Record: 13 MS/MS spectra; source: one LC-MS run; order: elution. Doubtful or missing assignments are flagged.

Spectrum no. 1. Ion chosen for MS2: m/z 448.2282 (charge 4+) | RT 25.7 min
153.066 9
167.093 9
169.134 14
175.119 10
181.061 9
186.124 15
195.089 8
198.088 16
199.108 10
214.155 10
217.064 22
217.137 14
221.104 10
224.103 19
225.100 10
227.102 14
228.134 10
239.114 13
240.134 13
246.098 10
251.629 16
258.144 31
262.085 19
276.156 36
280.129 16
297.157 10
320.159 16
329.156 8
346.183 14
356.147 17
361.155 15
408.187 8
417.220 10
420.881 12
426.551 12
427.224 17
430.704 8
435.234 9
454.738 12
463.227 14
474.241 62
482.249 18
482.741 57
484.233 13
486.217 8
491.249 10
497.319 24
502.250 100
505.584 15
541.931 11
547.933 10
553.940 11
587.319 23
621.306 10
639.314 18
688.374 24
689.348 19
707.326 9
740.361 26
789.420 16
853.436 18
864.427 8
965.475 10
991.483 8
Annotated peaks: 175.119 y1 +R, 346.183 y3 +GN, 417.220 y4 +A, 474.241 y5 +G, 587.319 y6 +I, 688.374 y7 +T, 789.420 y8 +T, 258.144 b3 +IGS, 864.427 b9, 482.249 b15^3, 329.156 y3-17, 454.738 y9-18^2, 965.475 y10-18, 689.348 y14-18^2, 240.134 b3-18
Sequence: IGSHT(-h2o)TVEGHTTIGAGNR
Certainty: 25%
Runners-up: IGSHTT(-h2o)VEGHTTIGAGNR [25%]; IGS(-h2o)HTTVEGHTTIGAGNR [10%]; IGSHTTVEGHT(-h2o)TIGAGNR [10%]

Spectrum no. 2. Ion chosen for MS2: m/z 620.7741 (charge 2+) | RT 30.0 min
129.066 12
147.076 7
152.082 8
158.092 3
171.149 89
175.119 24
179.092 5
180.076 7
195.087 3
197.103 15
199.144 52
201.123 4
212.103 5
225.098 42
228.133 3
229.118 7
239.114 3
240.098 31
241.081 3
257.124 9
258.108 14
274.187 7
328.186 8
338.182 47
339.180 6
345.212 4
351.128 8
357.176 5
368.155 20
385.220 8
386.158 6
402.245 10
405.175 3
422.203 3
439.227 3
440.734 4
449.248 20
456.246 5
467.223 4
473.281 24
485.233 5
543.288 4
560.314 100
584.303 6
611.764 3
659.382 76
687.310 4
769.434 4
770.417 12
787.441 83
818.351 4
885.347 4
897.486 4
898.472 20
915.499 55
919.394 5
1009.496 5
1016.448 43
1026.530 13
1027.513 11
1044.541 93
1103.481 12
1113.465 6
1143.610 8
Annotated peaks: 175.119 y1 +R, 338.182 y2 +Y, 687.310 y5 +YAD, 818.351 y6 +M, 919.394 y7 +T, 1016.448 y8 +P, 1103.481 y9 +S, 225.098 b2 +HS, 158.092 y1-17, 885.347 b8-18, 197.103 a2, 611.764 prec-18^2
Sequence: HSPTMYADYR
Certainty: 99%
Calculated monoisotopic mass: 1239.5343 Da; Cleavages seen: 7 of 9; Specificity: one end was not made by the enzyme; Residues whose order the peaks leave open: Y6-D8

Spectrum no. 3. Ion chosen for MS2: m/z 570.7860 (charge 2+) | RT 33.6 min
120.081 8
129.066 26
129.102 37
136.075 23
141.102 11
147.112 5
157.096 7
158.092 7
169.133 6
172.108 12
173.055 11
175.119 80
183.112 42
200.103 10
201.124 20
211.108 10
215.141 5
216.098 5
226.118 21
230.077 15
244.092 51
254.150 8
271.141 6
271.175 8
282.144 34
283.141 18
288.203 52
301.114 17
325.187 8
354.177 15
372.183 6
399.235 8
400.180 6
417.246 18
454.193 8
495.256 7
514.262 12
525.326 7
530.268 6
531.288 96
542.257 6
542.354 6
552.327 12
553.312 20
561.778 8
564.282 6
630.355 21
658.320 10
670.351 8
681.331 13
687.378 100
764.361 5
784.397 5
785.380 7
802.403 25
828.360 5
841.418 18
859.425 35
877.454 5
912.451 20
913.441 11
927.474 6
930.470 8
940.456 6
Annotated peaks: 175.119 y1 +R, 288.203 y2 +I, 417.246 y3 +E, 531.288 y4 +N, 630.355 y5 +V, 687.378 y6 +G, 802.403 y7 +D, 859.425 y8 +G, 930.470 y9 +A, 211.108 b2 +(pyro)-EV, 282.144 b3 +A, 454.193 b5 +GD, 158.092 y1-17, 271.175 y2-17, 399.235 y3-18, 514.262 y4-17, 670.351 y6-17, 784.397 y7-18, 785.380 y7-17, 841.418 y8-18, 912.451 y9-18, 913.441 y9-17, 183.112 a2, 254.150 a3, 561.778 prec-18^2, 129.066 internal AG, 129.102 internal GV-28, 157.096 internal GV, 173.055 internal GD, 216.098 internal NE-28, 230.077 internal GDG, 244.092 internal NE, 271.141 internal GVN, 301.114 internal AGDG, 400.180 internal GVNE
Sequence: (pyro)-EVAGDGVNEIR
Certainty: 75%

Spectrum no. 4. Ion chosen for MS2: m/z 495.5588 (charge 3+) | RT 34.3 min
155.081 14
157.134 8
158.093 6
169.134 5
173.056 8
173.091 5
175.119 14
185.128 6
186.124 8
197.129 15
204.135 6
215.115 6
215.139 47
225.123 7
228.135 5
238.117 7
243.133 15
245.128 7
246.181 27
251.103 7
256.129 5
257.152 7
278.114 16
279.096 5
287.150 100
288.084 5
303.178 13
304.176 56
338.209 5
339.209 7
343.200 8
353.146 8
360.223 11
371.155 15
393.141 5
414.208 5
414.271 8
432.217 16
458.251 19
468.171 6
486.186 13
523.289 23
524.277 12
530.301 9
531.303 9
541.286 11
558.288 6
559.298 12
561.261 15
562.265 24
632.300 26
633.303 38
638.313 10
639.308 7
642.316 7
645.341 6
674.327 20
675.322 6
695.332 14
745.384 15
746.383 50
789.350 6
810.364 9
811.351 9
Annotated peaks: 246.181 y2 +VK, 360.223 y3 +N, 523.289 y4 +Y, 638.313 y5 +D, 695.332 y6 +G, 810.364 y7 +D, 304.176 b2 +FR, 458.251 b4 +PG, 559.298 b5 +T, 674.327 b6 +D, 789.350 b7 +D, 343.200 y3-17, 287.150 b2-17, 541.286 b5-18, 531.303 a5, 238.117 internal PGT-18, 256.129 internal PGT, 288.084 internal DDG, 371.155 internal PGTD, 393.141 internal DYN, 486.186 internal PGTDD
Sequence: FRPGTDDGDYNVK as its M+1 isotope
Certainty: 45%
Runners-up: FRPGTDDGDYN(deam)VK [5%]

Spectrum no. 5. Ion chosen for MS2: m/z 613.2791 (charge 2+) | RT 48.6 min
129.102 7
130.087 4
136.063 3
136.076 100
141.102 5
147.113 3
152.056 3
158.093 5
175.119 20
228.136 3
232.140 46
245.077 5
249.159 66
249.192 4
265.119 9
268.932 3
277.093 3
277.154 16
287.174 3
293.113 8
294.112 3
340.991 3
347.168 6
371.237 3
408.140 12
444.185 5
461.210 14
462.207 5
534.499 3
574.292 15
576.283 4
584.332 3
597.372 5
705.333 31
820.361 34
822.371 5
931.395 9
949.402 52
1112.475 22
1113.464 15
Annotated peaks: 175.119 y1 +R, 232.140 y2 +G, 347.168 y3 +N(deam), 461.210 y4 +N, 574.292 y5 +I, 705.333 y6 +M, 820.361 y7 +D, 949.402 y8 +E, 1112.475 y9 +Y, 277.154 b2 +IY, 158.093 y1-17, 444.185 y4-17, 931.395 y8-18, 249.159 a2, 228.136 internal IN, 245.077 internal ED, 265.119 internal YE-28, 293.113 internal YE, 408.140 internal YED, 136.076 Imm-Y
Sequence: IYEDMINN(deam)GR
Certainty: 99%
Calculated monoisotopic mass: 1224.5445 Da; Cleavages seen: 9 of 9; Residues whose order the peaks leave open: none

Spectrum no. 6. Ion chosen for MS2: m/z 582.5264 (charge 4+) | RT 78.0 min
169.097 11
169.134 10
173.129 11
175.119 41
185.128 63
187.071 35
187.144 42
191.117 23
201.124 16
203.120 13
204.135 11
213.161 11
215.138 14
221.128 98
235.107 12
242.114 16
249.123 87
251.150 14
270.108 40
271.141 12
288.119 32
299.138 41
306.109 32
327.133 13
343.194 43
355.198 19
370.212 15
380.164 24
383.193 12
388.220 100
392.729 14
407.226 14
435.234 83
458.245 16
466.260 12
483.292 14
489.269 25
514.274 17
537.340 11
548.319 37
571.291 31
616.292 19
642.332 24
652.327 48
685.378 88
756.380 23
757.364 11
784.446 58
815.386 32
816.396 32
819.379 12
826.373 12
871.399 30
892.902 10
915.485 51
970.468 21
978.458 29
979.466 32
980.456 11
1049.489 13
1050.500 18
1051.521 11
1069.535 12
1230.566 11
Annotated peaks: 175.119 y1 +R, 514.274 y4 +TTH, 571.291 y5 +G, 642.332 y6 +A, 756.380 y7 +N, 871.399 y8 +N(deam), 970.468 y9 +V, 1069.535 y10 +V, 819.379 y15^2, 892.902 y16^2 +F, 187.071 b2 +DA, 288.119 b3 +T, 249.123 y4-17^2, 1051.521 y10-18, 270.108 b3-18, 383.193 b4-18
Sequence: DATLAAFGDVHC(cam)VVN(deam)NAGTTHR
Certainty: 70%
Runners-up: DATLAAFGDVHC(cam)VVNN(deam)AGTTHR [30%]

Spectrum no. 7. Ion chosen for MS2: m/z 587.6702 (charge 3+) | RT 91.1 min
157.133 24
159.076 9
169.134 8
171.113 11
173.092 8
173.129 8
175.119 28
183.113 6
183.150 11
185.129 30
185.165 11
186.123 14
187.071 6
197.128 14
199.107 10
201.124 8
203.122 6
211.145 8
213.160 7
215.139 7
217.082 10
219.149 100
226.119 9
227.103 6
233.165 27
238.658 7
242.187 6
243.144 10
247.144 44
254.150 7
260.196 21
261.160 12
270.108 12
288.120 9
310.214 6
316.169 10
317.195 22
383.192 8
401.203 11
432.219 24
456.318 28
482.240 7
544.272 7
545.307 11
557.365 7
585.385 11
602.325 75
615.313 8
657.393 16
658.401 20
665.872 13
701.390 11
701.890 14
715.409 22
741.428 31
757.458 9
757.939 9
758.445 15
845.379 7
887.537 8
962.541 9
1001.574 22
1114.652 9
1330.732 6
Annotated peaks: 260.196 y2 +IK, 456.318 y4 +PV, 557.365 y5 +T, 887.537 y7 +KW(ox), 1001.574 y8 +N, 1114.652 y9 +I, 1330.732 y11 +SE, 665.872 y11^2, 701.390 y12^2 +A, 757.939 y13^2 +L, 247.144 b2 +VF, 242.187 y2-18, 741.428 y6-18, 219.149 a2, 270.108 internal ASE-18, 288.120 internal ASE, 310.214 internal PVI, 401.203 internal LASE, 701.890 y12^2 isotope, 758.445 y13^2 isotope
Sequence: VFLASEINKW(ox)TPVIK
Certainty: 75%

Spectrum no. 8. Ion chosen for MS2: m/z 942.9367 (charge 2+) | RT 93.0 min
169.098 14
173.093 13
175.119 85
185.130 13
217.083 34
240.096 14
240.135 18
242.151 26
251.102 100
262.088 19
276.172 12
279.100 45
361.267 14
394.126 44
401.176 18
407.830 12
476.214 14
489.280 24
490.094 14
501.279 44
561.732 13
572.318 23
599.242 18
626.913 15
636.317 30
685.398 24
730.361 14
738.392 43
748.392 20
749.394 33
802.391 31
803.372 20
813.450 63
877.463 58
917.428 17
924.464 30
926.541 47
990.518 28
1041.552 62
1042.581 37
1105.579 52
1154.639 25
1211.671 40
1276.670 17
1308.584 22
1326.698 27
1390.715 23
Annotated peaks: 175.119 y1 +R, 489.280 y4 +SQV, 636.317 y5 +M(ox), 749.394 y6 +I, 877.463 y7 +Q, 1105.579 y9 +DI, 1390.715 y12 +N(deam)GL, 279.100 b2 +DY, 394.126 b3 +D, 572.318 y5-64, 926.541 y8-64, 251.102 a2
Sequence: DYDTN(deam)GLDIQIM(ox)SQVR
Certainty: 90%
Calculated monoisotopic mass: 1883.8571 Da; Cleavages seen: 9 of 15; Residues whose order the peaks leave open: D1-Y2, N5-L7, D8-I9, S13-V15

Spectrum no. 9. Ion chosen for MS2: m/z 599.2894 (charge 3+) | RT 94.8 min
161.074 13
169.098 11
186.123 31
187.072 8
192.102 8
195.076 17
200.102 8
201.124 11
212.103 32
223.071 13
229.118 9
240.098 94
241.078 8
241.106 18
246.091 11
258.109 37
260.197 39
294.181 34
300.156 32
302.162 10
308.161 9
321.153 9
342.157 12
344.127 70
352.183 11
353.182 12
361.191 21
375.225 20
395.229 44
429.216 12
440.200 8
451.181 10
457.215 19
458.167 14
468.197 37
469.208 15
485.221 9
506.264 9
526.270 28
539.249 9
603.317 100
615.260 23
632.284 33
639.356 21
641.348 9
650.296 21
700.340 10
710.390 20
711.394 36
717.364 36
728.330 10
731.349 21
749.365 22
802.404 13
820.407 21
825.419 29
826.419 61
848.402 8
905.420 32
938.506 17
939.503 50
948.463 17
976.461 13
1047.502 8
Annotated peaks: 260.197 y2 +LK, 375.225 y3 +D, 506.264 y4 +M, 603.317 y5 +P, 302.162 y5^2, 717.364 y6 +N, 848.402 y7 +M, 905.420 y8 +G, 976.461 y9 +A, 1047.502 y10 +A, 187.072 b2 +EG, 650.296 b5 +MK(cam)F, 749.365 b6 +V, 820.407 b7 +A, 948.463 b9 +AG, 700.340 y6-17, 485.221 b4-18, 632.284 b5-18, 731.349 b6-18, 200.102 internal AAG, 344.127 internal PMD, 457.215 internal PMDL
Sequence: EGMK(cam)FVAAGMNPMDLK
Certainty: 65%
Runners-up: (cam)-EGMKFVAAGMNPMDLK [5%]

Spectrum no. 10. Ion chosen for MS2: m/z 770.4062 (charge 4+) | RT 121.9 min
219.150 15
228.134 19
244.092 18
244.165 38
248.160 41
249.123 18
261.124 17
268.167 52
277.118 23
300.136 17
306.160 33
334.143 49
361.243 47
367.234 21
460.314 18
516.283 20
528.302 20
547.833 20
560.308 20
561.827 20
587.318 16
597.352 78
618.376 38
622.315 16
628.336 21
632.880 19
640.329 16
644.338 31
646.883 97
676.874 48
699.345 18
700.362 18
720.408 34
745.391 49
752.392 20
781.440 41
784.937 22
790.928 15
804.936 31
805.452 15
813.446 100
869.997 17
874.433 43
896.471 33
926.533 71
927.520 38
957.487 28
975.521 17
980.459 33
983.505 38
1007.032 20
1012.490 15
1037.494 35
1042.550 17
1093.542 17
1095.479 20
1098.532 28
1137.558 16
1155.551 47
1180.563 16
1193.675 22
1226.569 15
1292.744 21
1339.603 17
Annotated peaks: 248.160 y2 +TK, 361.243 y3 +I, 460.314 y4 +V, 618.376 y6 +SA, 781.440 y7 +Y, 896.471 y8 +D, 983.505 y9 +S, 1098.532 y10 +D, 1155.551 y11 +G, 1226.569 y12 +A, 628.336 b6, 813.446 b7 +K(cam), 926.533 b8 +I, 561.827 b10^2 +PV, 1193.675 b11 +A, 597.352 b11^2, 1292.744 b12 +V, 646.883 b12^2, 720.408 b13^2 +F, 784.937 b14^2 +E, 869.997 b16^2 +GI, 1137.558 y11-18, 306.160 b6-17^2, 804.936 b15-17^2, 228.134 internal IN, 244.092 internal AGD, 249.123 internal FE-28, 268.167 internal PVA, 277.118 internal FE, 367.234 internal PVAV
Sequence: KDLEAAK(cam)IPVAVFEGINAGDSDYSAVITK
Certainty: 55%
Runners-up: K(cam)DLEAAKIPVAVFEGINAGDSDYSAVITK [15%]

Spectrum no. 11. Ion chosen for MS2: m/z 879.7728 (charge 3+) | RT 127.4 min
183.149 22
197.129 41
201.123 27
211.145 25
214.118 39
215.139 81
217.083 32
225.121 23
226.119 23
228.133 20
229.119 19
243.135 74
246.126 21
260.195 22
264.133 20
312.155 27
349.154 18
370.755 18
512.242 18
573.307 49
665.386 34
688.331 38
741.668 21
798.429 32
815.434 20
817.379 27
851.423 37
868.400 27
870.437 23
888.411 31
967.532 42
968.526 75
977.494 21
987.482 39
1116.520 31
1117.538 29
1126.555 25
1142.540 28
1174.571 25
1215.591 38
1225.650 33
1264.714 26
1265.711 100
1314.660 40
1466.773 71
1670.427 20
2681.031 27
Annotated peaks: 573.307 y5, 688.331 y6 +N(deam), 817.379 y7 +E, 888.411 y8 +A, 987.482 y9 +V, 1116.520 y10 +E, 1215.591 y11 +V, 1314.660 y12 +V, 243.135 b2 +EL, 868.400 y16-17^2, 225.121 b2-18, 215.139 a2
Sequence: ELLSEILSDEGHVVEVAEN(deam)AQQAR
Certainty: 90%
Calculated monoisotopic mass: 2636.2930 Da; Cleavages seen: 9 of 23; Residues whose order the peaks leave open: E1-L2, L3-H12, A20-R24

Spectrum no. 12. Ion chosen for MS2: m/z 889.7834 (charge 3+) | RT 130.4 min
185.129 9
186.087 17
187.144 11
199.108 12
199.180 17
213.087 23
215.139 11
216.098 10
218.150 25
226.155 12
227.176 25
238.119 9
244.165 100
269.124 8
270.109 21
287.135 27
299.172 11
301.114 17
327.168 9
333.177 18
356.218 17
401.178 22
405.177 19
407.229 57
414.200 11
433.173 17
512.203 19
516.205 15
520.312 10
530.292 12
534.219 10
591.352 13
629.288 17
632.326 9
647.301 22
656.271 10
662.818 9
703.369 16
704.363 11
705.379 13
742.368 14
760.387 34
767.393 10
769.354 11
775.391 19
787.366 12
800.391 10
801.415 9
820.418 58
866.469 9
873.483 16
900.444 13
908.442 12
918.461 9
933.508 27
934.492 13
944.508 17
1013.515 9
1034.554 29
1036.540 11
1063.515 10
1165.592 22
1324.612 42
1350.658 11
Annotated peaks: 244.165 y2 +PK, 407.229 y3 +Y, 520.312 y4 +I, 591.352 y5 +A, 820.418 y7 +NN(deam), 933.508 y8 +I, 1034.554 y9 +T, 1165.592 y10 +M, 1350.658 y12 +GQ, 918.461 b9, 226.155 y2-18, 238.119 b3-18, 787.366 b8-18, 900.444 b9-18, 1013.515 b10-18, 269.124 internal ANT-18, 270.109 internal PDG, 287.135 internal ANT, 299.172 internal IAN, 301.114 internal NN(deam)A, 401.178 internal NTGQ, 414.200 internal INN(deam)A, 433.173 internal PDGY, 534.219 internal PDGYT, 647.301 internal PDGYTL
Sequence: SAPDGYTLLIANTGQMTINN(deam)AIYPK
Certainty: 50%
Runners-up: SAPDGYTLLIANTGQMTIN(deam)NAIYPK [35%]

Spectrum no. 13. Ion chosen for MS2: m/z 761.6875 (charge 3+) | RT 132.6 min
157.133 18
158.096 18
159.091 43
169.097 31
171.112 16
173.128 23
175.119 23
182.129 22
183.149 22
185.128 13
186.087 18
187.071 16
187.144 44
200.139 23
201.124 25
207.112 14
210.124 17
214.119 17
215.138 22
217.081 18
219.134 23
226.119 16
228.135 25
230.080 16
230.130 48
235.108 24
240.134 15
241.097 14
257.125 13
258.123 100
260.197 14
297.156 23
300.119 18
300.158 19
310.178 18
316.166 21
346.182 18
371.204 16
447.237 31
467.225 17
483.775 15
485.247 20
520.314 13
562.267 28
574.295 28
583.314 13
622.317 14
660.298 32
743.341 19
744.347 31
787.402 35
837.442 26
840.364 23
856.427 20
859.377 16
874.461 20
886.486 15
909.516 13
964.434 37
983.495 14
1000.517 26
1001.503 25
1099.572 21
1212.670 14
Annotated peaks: 310.178 y2 +YK, 447.237 y3 +H, 562.267 y4 +N(deam), 840.364 y6 +YD, 258.123 b2 +WA, 371.204 b3 +L, 230.130 a2, 159.091 Imm-W
Sequence: WALPGPMTM(ox)IDTLYDN(deam)HYK
Certainty: 35%
Runners-up: WALPGPM(ox)TMIDTLYDN(deam)HYK [15%]

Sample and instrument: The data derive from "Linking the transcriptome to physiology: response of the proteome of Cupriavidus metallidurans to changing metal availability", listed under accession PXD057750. Derived from Cupriavidus metallidurans CH34. enzyme=trypsin. Which instrument and fragmentation? Orbitrap Exploris 480 and HCD.